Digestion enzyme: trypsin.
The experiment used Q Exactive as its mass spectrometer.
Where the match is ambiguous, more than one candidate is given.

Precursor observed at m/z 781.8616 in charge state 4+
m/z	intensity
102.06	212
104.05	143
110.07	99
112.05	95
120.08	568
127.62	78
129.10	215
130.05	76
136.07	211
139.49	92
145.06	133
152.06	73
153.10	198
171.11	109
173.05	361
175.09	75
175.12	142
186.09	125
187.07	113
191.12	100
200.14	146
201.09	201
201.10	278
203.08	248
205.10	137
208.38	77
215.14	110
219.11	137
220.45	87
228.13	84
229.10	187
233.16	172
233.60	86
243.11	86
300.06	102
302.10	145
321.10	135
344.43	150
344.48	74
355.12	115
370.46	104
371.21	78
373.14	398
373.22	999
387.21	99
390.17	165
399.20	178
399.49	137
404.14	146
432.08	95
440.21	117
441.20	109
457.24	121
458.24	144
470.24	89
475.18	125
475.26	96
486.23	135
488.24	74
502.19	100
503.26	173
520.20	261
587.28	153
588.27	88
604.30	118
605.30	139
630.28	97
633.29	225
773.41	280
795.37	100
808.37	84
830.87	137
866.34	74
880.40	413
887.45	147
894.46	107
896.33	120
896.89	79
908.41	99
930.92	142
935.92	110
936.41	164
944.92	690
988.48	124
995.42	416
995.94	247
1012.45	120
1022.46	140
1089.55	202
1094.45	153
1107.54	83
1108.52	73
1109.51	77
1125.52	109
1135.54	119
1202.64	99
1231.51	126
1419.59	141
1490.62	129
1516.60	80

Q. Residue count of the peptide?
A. 27 residues in total.

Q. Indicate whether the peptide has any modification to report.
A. Yes. To be listed: glutathionylation on C23.

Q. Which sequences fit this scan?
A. DGEAFLFGANITPMAVASTHVVC(gsh)DPTR
Certainty: 0.90

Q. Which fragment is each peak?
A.
| m/z | ion |
|---|---|
| 175.12 | y1 |
| 373.22 | y3 |
| 488.24 | y4 |
| 896.33 | y5 |
| 1094.45 | y7 |
| 1231.51 | y8 |
| 1419.59 | y10 |
| 1490.62 | y11 |
| 830.87 | y13 2+ |
| 944.92 | y15 2+ |
| 630.28 | y15 3+ |
| 173.05 | b2 |
| 302.10 | b3 |
| 373.14 | b4 |
| 520.20 | b5 |
| 633.29 | b6 |
| 908.41 | b9 |
| 1022.46 | b10 |
| 1135.54 | b11 |
| 470.24 | y4-H2O |
| 935.92 | y15-H2O 2+ |
| 936.41 | y15-NH3 2+ |
| 355.12 | b4-H2O |
| 502.19 | b5-H2O |
| 145.06 | a2 |
| 1107.54 | a11 |
| 243.11 | int. GAN |
| 390.17 | int. FGAN |
| 399.20 | int. PMAV |
| 102.06 | immonium E |
| 104.05 | immonium M |
| 110.07 | immonium H |
| 120.08 | immonium F |

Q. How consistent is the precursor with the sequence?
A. +2.3 ppm, based on a calculated m/z of 781.8598.

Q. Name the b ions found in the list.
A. b2, b3, b4, b5, b6, b9, b10 and b11.

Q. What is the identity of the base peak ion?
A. Peak at m/z 373.22, assigned y3: the last 3 residues (PTR), charge 1+.

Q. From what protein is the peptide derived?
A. SsrA-binding protein (smpB, P0A834, Escherichia coli), residues 60 to 86.